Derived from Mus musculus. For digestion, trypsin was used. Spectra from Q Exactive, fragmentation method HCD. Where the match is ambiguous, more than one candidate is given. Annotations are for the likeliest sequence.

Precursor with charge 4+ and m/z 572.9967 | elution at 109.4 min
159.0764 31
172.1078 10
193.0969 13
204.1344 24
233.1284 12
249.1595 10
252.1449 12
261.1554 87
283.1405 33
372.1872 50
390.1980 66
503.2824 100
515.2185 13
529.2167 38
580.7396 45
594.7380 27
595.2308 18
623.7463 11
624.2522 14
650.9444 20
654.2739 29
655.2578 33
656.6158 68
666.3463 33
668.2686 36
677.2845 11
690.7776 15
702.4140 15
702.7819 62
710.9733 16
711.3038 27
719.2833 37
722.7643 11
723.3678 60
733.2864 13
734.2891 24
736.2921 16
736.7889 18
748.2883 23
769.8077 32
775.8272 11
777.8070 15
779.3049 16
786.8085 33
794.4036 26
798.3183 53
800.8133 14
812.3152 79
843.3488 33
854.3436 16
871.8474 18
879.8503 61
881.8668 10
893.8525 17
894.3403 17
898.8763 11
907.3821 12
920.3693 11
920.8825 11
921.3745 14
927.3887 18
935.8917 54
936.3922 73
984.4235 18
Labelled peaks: no assignments
Match: none found
Neutral mass: 2287.958 Da